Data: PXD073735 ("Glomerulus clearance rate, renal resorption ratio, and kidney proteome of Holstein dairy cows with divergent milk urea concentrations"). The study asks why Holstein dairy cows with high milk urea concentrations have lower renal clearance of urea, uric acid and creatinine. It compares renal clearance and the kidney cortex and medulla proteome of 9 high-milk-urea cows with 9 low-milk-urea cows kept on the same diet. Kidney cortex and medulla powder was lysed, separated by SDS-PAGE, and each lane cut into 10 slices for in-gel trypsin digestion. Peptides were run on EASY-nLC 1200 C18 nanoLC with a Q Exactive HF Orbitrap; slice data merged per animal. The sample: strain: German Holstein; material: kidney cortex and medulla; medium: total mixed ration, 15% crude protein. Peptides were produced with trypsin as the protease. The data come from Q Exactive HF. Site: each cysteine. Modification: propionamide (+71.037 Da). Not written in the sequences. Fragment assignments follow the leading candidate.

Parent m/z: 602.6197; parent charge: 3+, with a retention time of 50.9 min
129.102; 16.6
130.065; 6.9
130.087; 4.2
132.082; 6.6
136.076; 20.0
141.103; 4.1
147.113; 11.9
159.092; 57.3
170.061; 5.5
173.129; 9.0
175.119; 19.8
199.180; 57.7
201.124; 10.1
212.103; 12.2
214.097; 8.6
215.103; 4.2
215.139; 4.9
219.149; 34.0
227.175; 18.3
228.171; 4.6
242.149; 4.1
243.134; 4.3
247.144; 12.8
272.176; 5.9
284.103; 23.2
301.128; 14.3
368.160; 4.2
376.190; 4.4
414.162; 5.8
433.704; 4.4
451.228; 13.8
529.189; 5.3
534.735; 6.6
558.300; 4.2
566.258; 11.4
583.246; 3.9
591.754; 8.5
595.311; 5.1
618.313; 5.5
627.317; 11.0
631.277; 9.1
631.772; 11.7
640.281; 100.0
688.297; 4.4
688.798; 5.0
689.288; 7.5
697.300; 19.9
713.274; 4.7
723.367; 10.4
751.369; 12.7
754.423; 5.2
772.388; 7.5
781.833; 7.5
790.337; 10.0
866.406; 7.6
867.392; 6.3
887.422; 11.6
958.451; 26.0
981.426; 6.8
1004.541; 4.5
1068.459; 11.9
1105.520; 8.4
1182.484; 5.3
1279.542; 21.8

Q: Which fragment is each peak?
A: 175.119 -> y1, 451.228 -> y3, 566.258 -> y4, 751.369 -> y6, 376.190 -> y6(2+), 866.406 -> y7, 433.704 -> y7(2+), 981.426 -> y8, 1068.459 -> y9, 534.735 -> y9(2+), 591.754 -> y10(2+), 1279.542 -> y11, 640.281 -> y11(2+), 697.300 -> y12(2+), 790.337 -> y13(2+), 227.175 -> b2, 583.246 -> y10-NH3(2+), 631.277 -> y11-H2O(2+), 631.772 -> y11-NH3(2+), 688.297 -> y12-H2O(2+), 688.798 -> y12-NH3(2+), 781.833 -> y13-NH3(2+), 199.180 -> a2, 212.103 -> int. NP, 301.128 -> int. WN, 414.162 -> int. PNSD, 529.189 -> int. PNSDD, 159.092 -> W immonium

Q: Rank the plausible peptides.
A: LLWNPNSDDGKDFER
Match probability: 0.99
Not ruled out: none found

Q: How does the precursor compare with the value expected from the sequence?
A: The calculated value is m/z 602.6200, and the resulting error is -0.4 ppm.

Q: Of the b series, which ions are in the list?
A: b2.

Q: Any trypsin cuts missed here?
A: The chain stayed uncut after K11, which makes 1.